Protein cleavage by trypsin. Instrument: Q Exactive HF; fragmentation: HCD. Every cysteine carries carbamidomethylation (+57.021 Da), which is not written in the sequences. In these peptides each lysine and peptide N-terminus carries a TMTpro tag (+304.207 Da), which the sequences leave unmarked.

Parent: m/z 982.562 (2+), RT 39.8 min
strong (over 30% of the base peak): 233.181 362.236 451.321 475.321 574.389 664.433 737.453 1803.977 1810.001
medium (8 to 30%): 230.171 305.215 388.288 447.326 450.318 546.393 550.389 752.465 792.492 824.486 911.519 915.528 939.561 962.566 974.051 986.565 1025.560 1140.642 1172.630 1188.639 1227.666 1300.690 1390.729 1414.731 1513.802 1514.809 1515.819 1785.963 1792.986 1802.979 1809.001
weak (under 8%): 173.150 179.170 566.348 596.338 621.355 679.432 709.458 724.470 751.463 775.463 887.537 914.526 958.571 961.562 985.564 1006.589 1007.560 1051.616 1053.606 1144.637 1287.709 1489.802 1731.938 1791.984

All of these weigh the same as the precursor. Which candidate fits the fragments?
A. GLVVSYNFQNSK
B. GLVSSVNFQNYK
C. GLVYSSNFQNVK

C, that is, GLVYSSNFQNVK.

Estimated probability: 99%
Peaks accounted for:
m/z 305.22: intact tag
m/z 362.24: b1
m/z 447.33: a2
m/z 451.32: y1
m/z 475.32: b2
m/z 546.39: a3
m/z 550.39: y2
m/z 574.39: b3
m/z 664.43: y3
m/z 709.46: a4
m/z 737.45: b4
m/z 775.46: y4-NH3
m/z 792.49: y4
m/z 824.49: b5
m/z 911.52: b6
m/z 939.56: y5
m/z 974.05: p-NH3++
m/z 1007.56: b7-H2O
m/z 1025.56: b7
m/z 1053.61: y6
m/z 1140.64: y7
m/z 1144.64: a8
m/z 1172.63: b8
m/z 1227.67: y8
m/z 1300.69: b9
m/z 1390.73: y9
m/z 1414.73: b10
m/z 1489.80: y10
m/z 1513.80: b11
m/z 1514.81: b11 isotope
m/z 1515.82: b11 2nd isotope